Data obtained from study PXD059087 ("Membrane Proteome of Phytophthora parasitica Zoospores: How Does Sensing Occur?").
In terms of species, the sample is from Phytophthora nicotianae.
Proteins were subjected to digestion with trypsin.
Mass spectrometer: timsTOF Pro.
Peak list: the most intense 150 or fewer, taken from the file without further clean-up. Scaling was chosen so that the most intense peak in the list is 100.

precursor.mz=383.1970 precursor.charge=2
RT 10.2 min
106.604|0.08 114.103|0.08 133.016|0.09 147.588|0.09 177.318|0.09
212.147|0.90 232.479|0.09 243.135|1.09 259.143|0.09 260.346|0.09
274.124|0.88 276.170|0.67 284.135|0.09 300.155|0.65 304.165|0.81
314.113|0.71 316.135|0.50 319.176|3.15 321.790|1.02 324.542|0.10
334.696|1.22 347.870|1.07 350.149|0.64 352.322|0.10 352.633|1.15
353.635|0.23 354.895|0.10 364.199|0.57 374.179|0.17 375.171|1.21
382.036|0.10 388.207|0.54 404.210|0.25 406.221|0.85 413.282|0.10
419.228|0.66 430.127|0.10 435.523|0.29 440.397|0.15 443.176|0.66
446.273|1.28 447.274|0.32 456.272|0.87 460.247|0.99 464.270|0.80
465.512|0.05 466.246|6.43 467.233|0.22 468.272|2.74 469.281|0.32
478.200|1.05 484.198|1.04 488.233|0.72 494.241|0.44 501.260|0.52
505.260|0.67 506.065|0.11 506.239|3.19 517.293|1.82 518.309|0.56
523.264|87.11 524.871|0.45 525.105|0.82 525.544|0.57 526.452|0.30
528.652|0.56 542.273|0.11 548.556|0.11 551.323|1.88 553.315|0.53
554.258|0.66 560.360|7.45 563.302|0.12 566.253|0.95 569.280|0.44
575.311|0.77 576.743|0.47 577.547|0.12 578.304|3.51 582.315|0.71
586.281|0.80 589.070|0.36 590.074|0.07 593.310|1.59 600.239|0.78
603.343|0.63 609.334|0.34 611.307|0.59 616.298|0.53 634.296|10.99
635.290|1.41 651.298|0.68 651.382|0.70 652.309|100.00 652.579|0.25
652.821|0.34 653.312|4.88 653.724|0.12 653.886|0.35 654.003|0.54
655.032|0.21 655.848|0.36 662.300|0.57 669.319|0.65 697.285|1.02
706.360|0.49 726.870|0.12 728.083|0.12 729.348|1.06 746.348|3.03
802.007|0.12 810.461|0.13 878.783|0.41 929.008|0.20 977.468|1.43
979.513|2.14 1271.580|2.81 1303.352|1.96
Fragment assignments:
m/z 319.176: y3
m/z 466.246: y4
m/z 523.264: y5
m/z 652.309: y6
m/z 243.135: b2
m/z 300.155: b3
m/z 505.260: y5-H2O
m/z 506.239: y5-NH3
m/z 634.296: y6-H2O
m/z 635.290: y6-NH3
m/z 653.312: y6 isotope
Assignment: IEGFSGR - likely, 70%; else LEGFSGR - unlikely, 30%
These differ only by I and L, which have the same mass.